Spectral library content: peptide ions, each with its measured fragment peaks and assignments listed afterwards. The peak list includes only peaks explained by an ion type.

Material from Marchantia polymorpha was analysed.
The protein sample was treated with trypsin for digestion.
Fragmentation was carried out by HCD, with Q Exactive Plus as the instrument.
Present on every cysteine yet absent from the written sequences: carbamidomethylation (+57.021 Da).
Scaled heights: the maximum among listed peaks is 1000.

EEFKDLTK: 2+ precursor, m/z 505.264
(102.055 83) a1
(120.081 244) imm F
(129.102 494) y1-H2O
(130.086 261) y1-NH3
(147.113 372) y1
(229.118 14) internal DL
(230.150 52) y2-H2O
(231.097 227) a2
(241.081 110) b2-H2O
(248.160 174) y2
(259.092 115) b2
(276.169 74) internal FK
(330.167 15) internal DLT
(343.236 17) y3-H2O
(361.243 135) y3
(376.220 194) y6^2
(391.195 22) internal FKD
(431.737 94) y7-H2O^2
(440.744 23) y7^2
(458.261 48) y4-H2O
(476.271 176) y4
(496.258 1000) precursor-H2O^2
(516.248 15) b4-H2O
(586.352 15) y5-H2O
(604.365 149) y5
(631.271 194) b5-H2O
(649.282 44) b5
(744.355 88) b6-H2O
(751.434 279) y6
(762.368 16) b6
(845.406 28) b7-H2O
(863.408 24) b7
(880.480 19) y7
Conf.: very strong, 99%

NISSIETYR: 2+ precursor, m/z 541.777
(102.055 19) imm E
(136.076 19) imm Y
(158.092 16) y1-NH3
(173.128 60) internal IS-CO
(175.119 48) y1
(183.112 139) internal IS-H2O
(200.139 915) a2
(201.122 30) internal IS
(211.107 18) b2-NH3
(228.134 200) b2
(315.165 27) b3
(439.230 47) y3
(532.769 14) precursor-H2O^2
(568.270 104) y4
(681.355 56) y5
(768.385 151) y6
(837.403 30) y7-H2O
(855.418 1000) y7
Conf.: very strong, 99%